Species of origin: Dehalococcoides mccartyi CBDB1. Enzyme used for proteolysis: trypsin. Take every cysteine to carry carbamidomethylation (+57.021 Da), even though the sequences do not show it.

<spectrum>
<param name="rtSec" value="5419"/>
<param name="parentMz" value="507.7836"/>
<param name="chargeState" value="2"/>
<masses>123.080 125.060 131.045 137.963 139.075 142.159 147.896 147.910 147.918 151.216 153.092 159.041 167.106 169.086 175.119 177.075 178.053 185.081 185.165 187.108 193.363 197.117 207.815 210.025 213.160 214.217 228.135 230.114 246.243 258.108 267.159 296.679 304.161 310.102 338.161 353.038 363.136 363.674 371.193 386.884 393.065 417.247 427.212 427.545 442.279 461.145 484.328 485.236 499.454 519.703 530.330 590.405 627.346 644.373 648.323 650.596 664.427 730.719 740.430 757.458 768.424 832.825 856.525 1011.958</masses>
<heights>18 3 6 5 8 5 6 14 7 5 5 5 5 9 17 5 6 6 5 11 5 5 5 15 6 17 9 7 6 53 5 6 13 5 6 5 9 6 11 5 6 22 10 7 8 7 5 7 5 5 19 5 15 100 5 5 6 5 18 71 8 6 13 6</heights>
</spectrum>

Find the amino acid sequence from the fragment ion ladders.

The precursor at m/z 507.7836, charge 2+, has a neutral mass of 1013.553 Da.

Stepping through the y ions from the C-terminus, beginning from water plus a proton (19.018):
y1 175.119: +156.101 = R
y2 304.161: +129.042 = E
y3 417.247: +113.086 = L/I
y4 530.330: +113.083 = L/I
y5 644.373: +114.043 = N
y6 757.458: +113.085 = L/I
y7 856.525: +99.067 = V
Last y ion to whole peptide (MH+): 158.03 = D with the terminal +43.01

b ions in order from the N-terminus, measured from a proton (1.007):
b1 159.041: +158.034 = D with the terminal +43.01
b2 258.108: +99.067 = V
b3 371.193: +113.085 = L/I
b4 485.236: +114.043 = N

The spectrum is assigned to (carb)-DVLNLIER, calculated mass 1013.551 Da. Note that the steps do not separate L from I.

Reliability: 90%
Explained peaks:
- 131.045: a1
- 159.041: b1
- 175.119: y1
- 185.165: internal VL-CO
- 213.160: internal VL
- 228.135: internal LN
- 230.114: a2
- 258.108: b2
- 304.161: y2
- 371.193: b3
- 417.247: y3
- 485.236: b4
- 530.330: y4
- 627.346: y5-NH3
- 644.373: y5
- 740.430: y6-NH3
- 757.458: y6
- 856.525: y7